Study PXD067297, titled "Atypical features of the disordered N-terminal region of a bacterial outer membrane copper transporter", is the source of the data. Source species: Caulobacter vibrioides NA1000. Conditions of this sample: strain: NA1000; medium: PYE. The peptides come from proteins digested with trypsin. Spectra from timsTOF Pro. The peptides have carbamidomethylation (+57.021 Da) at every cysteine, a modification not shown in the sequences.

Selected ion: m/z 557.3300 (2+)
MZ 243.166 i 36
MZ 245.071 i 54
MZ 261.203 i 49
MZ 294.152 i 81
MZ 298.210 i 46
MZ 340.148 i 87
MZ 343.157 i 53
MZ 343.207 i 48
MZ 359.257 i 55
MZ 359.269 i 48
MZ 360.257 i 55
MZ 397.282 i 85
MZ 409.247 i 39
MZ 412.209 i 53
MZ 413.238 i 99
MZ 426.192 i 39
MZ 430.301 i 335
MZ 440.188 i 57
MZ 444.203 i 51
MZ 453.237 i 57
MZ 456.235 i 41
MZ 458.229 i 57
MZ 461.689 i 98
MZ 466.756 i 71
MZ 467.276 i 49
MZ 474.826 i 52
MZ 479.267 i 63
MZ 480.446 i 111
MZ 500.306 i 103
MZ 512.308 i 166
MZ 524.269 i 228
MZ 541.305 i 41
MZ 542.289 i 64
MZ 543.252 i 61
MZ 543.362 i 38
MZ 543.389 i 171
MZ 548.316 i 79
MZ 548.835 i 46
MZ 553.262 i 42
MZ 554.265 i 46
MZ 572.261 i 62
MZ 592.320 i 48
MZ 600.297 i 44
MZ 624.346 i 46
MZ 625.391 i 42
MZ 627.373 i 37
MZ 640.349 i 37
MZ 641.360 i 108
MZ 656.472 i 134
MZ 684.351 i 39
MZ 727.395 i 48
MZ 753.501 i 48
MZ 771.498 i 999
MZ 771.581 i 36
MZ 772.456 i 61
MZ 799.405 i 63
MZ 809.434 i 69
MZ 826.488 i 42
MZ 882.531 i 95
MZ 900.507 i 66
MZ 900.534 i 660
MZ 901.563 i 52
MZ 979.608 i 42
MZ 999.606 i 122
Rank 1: GGVEDLLAVLK [high]
Chemical formula: C50H88N12O16; Monoisotopic mass: 1112.6441 Da; Share of listed intensity explained: 53%; Backbone bonds with an ion: 7 of 10; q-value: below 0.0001; Protein match: ORF6N domain protein (CCNA_03466, A0A0H3CDC7); Observed mass: 1112.645 Da
Fragment matches: [(359.269, "y(3)"), (430.301, "y(4)"), (543.389, "y(5)"), (656.472, "y(6)"), (771.498, "y(7)"), (900.534, "y(8)"), (999.606, "y(9)"), (500.306, "y(9)++"), (343.157, "b(4)"), (684.351, "b(7)"), (243.166, "y(2)-NH3"), (753.501, "y(7)-H2O"), (882.531, "y(8)-H2O"), (553.262, "b(6)-H2O"), (548.316, "p-H2O++"), (298.210, "internal LLA"), (397.282, "internal LLAV"), (413.238, "internal DLLA")]